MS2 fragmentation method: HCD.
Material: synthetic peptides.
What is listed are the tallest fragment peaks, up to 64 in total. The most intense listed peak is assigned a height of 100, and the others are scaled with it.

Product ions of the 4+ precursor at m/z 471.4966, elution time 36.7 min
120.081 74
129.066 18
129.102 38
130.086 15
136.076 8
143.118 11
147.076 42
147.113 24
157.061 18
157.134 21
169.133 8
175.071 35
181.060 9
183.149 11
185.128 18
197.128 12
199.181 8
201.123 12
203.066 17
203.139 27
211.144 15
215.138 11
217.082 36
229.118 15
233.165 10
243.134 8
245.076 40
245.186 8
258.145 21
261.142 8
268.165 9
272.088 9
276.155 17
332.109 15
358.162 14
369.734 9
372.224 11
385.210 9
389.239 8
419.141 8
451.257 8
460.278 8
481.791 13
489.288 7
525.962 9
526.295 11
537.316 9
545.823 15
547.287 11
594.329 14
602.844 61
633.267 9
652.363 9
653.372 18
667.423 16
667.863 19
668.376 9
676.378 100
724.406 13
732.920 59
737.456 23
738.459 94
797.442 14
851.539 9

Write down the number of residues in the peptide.
Residue count: 16.

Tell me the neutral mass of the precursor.
In daltons, 1881.957, from (m/z − 1.00728) × 4.

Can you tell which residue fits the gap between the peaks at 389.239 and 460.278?
The distance between the peaks is 71.039, which fits the residue mass of alanine (A), 71.037.

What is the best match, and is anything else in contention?
SSDELFNQFRKAAIEK
Probability: 0.99
Also possible: n/a

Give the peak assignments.
y1 147.11
y2 276.16
y3 389.24
y4 460.28
y8²⁺ 481.79
y9²⁺ 545.82
y10²⁺ 602.84
y11²⁺ 676.38
y11³⁺ 451.26
y12²⁺ 732.92
y13²⁺ 797.44
b2 175.07
b4 419.14
y1-H2O 129.10
y1-NH3 130.09
y2-H2O 258.15
y10-NH3²⁺ 594.33
y11-NH3²⁺ 667.86
y12-NH3²⁺ 724.41
b2-H2O 157.06
b3-H2O 272.09
a2 147.08
internal-AI-CO 157.13
internal-AI 185.13
internal-SD 203.07
internal-EL-CO 215.14
internal-DE-CO 217.08
internal-EL 243.13
internal-DE 245.08
internal-SDE 332.11
internal-DEL 358.16
internal-AAIE 385.21
imm. F 120.08

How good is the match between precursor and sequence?
The theoretical value, m/z 471.4969, yields a relative error of -0.6 ppm.